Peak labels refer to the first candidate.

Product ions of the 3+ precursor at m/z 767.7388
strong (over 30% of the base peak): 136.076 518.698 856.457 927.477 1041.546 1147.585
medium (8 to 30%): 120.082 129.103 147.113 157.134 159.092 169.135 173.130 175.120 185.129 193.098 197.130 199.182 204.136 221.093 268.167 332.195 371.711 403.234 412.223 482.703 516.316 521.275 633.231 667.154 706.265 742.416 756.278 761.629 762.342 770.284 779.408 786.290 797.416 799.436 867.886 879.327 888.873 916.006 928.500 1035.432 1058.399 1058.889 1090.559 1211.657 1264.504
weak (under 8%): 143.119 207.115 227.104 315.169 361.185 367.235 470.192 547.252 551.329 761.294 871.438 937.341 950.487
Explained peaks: 120.082: immonium F | 129.103: y1-H2O | 136.076: immonium Y | 143.119: a2 | 147.113: y1 | 157.134: int LA-CO | 169.135: int PV-CO | 185.129: int LA | 193.098: int GY-CO | 197.130: int PV | 204.136: y2 | 221.093: int GY | 227.104: int PE | 268.167: b3 | 315.169: y3-NH3 | 332.195: y3 | 367.235: b4 | 371.711: y7++ | 403.234: y4 | 412.223: int PVSQ | 516.316: y5 | 742.416: y7 | 779.408: b8-H2O | 797.416: b8 | 799.436: y8 | 856.457: y9 | 1041.546: b10 | 1090.559: y11 | 1147.585: y12 | 1211.657: b12
Proposed peptides:
1) VAPVSQQSPFLGYAGGPELAQGK: 98%
Modified residues: none
Precursor error: +6.3 ppm
Matched intensity: 55%
Backbone bonds with an ion: 14 of 22
Organism: Homo sapiens
Measured neutral mass: 2300.195 Da
Residues the ladder does not order: V1-P3, S5-S8, P9-F10, Y13-A14, P17-E18

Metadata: Source organism: Homo sapiens. Peptide fragmentation: HCD.